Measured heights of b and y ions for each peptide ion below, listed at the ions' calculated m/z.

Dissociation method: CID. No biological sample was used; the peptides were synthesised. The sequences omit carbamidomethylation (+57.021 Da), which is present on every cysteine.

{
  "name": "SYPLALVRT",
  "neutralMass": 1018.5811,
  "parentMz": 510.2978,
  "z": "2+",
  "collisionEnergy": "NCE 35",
  "mass_to_charge": [385.250, 450.769, 769.493, 251.103, 900.530, 276.167, 488.319, 559.356, 375.235, 744.429, 532.277, 645.361, 461.239, 672.440],
  "RelativeIntensity": [100, 55, 24, 9, 8, 5, 5, 5, 4, 4, 3, 3, 2, 2],
  "ann": ["y7++", "b8++", "y7", "b2", "b8", "y2", "y4", "y5", "y3", "b7", "b5", "b6", "b4", "y6"]
}

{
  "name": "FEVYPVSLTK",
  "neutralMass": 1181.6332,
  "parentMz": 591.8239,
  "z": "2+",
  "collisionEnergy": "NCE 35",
  "mass_to_charge": [906.529, 807.461, 644.398, 277.118, 376.187, 539.250, 448.277, 735.371, 1035.572, 1036.535, 935.487],
  "RelativeIntensity": [100, 68, 58, 53, 25, 17, 3, 2, 2, 2, 1],
  "ann": ["y8", "y7", "y6", "b2", "b3", "b4", "y4", "b6", "y9", "b9", "b8"]
}

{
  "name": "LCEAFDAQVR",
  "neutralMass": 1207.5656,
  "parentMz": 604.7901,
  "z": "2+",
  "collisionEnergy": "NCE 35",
  "mass_to_charge": [935.458, 735.378, 806.416, 274.187, 588.310, 474.202, 473.283, 548.248, 736.297, 403.165, 807.334, 402.246, 621.270, 1034.461, 175.119],
  "RelativeIntensity": [100, 50, 42, 39, 36, 27, 23, 23, 21, 19, 16, 10, 9, 6, 1],
  "ann": ["y8", "y6", "y7", "y2", "y5", "b4", "y4", "y9++", "b6", "b3", "b7", "y3", "b5", "b9", "y1"]
}

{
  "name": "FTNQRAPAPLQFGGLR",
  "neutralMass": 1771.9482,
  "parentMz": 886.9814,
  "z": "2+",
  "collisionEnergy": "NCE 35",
  "mass_to_charge": [1055.600, 1126.637, 647.326, 718.363, 1224.648, 705.902, 813.447, 1096.590, 1598.844, 549.314, 641.873, 762.923, 402.246, 677.373, 958.547, 1371.717, 491.225, 686.362, 743.383, 799.926, 345.224, 492.257, 612.828, 714.873, 790.457, 815.416, 1428.738, 1485.760],
  "RelativeIntensity": [100, 68, 35, 16, 13, 10, 10, 10, 10, 7, 7, 7, 6, 6, 6, 6, 4, 4, 4, 4, 3, 3, 3, 3, 3, 3, 3, 3],
  "ann": ["y10", "y11", "b5", "b6", "b11", "y13++", "y15++", "b10", "b15", "y5", "y12++", "y14++", "y4", "y6", "y9", "b12", "b4", "b12++", "b14++", "b15++", "y3", "b9++", "b11++", "b13++", "y7", "b7", "b13", "b14"]
}

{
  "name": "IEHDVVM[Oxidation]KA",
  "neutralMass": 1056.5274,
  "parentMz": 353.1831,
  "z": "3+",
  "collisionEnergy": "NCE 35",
  "mass_to_charge": [472.729, 464.254, 347.182, 365.185, 248.114, 495.220, 297.648, 408.208, 594.288, 563.322, 232.631, 380.193, 484.747, 282.165, 339.678, 218.150, 243.134, 678.349, 190.600],
  "RelativeIntensity": [100, 85, 39, 36, 26, 23, 20, 15, 14, 10, 7, 7, 7, 6, 4, 3, 3, 2, 1],
  "ann": ["y8++", "y4", "b6++", "y3", "b4++", "b4", "b5++", "y7++", "b5", "y5", "y4++", "b3", "b8++", "y5++", "y6++", "y2", "b2", "y6", "b3++"]
}

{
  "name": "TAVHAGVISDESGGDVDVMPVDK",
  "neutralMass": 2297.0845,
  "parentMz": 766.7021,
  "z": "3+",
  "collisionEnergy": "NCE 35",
  "mass_to_charge": [748.355, 920.923, 458.261, 855.402, 803.397, 589.301, 749.430, 805.868, 698.821, 902.465, 688.370, 1018.983, 1074.514, 1131.535, 636.346, 612.796, 584.286, 1076.497, 1080.532, 1218.567, 609.787, 831.880, 731.822, 1017.492, 641.307, 674.308, 951.489, 262.140, 476.248, 566.271, 836.462, 540.770, 344.689, 537.278, 945.443, 969.449, 1013.973, 1167.564, 361.208, 451.736, 1063.507, 1224.585, 1396.634, 480.257],
  "RelativeIntensity": [100, 88, 69, 60, 56, 43, 29, 28, 23, 22, 19, 14, 14, 13, 11, 10, 9, 9, 9, 9, 8, 8, 7, 7, 6, 6, 6, 5, 5, 5, 5, 4, 3, 3, 3, 3, 3, 3, 2, 2, 2, 2, 2, 1],
  "ann": ["b16++", "b19++", "y4", "b18++", "y7", "y5", "b8", "b17++", "b15++", "y8", "y6", "b21++", "y10", "y11", "b7", "b13++", "b12++", "b22++", "b11", "y12", "y12++", "y16++", "y14++", "y9", "b14++", "y13++", "b10", "y2", "b10++", "y11++", "b9", "b11++", "y6++", "b6", "y19++", "b20++", "y20++", "b12", "y3", "y8++", "y21++", "b13", "b15", "b5"]
}

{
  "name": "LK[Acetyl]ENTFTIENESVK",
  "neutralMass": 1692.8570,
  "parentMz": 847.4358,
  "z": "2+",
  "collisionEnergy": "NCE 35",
  "mass_to_charge": [1410.675, 919.473, 705.341, 1066.542, 1281.632, 818.425, 576.299, 1167.589, 284.197, 775.398, 413.239, 790.894, 628.330, 989.530, 527.282, 1118.573, 333.213, 876.446, 1361.658, 462.256, 1547.759, 1232.616, 1448.690, 559.790, 681.333, 584.298, 641.320],
  "RelativeIntensity": [100, 97, 87, 68, 48, 39, 29, 26, 25, 25, 24, 17, 16, 15, 9, 9, 8, 7, 7, 6, 6, 5, 3, 2, 2, 1, 1],
  "ann": ["y12", "y8", "y6", "y9", "y11", "y7", "y5", "y10", "b2", "b6", "b3", "y13++", "b5", "b8", "b4", "b9", "y3", "b7", "b11", "y4", "b13", "b10", "b12", "b9++", "b11++", "y10++", "y11++"]
}

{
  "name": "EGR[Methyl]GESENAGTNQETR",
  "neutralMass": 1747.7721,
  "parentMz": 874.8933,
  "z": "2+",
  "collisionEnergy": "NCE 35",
  "mass_to_charge": [810.372, 990.460, 1206.535, 1473.620, 805.380, 759.327, 1392.599, 276.167, 543.252, 647.311, 944.407, 781.861, 630.284, 1102.476, 1119.503, 1344.578, 1216.519, 1335.577, 748.358, 1001.428, 1574.668, 357.188, 533.268, 405.209, 414.210, 696.803, 737.314, 437.188, 495.734],
  "RelativeIntensity": [100, 30, 27, 26, 19, 17, 17, 12, 12, 9, 8, 7, 6, 6, 6, 6, 5, 5, 4, 4, 4, 3, 3, 2, 2, 2, 2, 1, 1],
  "ann": ["y15++", "y9", "y11", "b14", "y7", "b7", "y13", "y2", "b5", "y5", "b9", "y14++", "b6", "b11", "y10", "b13", "b12", "y12", "y6", "b10", "b15", "b3", "y4", "y3", "b4", "y13++", "b14++", "b8++", "y9++"]
}

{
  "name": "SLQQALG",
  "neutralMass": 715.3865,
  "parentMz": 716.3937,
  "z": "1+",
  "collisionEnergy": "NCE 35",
  "mass_to_charge": [641.362, 528.278, 457.241, 388.219, 516.278],
  "RelativeIntensity": [100, 33, 4, 3, 3],
  "ann": ["b6", "b5", "b4", "y4", "y5"]
}

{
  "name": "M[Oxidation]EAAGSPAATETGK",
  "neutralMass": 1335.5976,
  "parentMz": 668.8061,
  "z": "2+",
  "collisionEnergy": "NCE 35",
  "mass_to_charge": [918.453, 774.399, 989.490, 660.266, 1060.527, 348.122, 419.159, 861.431, 563.213, 277.085, 535.272, 606.309, 434.225, 476.181, 802.340, 305.182, 1032.430, 1133.478, 731.303, 903.388, 677.346, 1189.570, 387.703, 530.767, 1190.499],
  "RelativeIntensity": [100, 93, 75, 63, 42, 41, 29, 25, 22, 21, 13, 8, 6, 5, 5, 4, 4, 4, 3, 3, 2, 2, 1, 1, 1],
  "ann": ["y10", "y8", "y11", "b7", "y12", "b3", "b4", "y9", "b6", "b2", "y5", "y6", "y4", "b5", "b9", "y3", "b11", "b12", "b8", "b10", "y7", "y13", "y8++", "y12++", "b13"]
}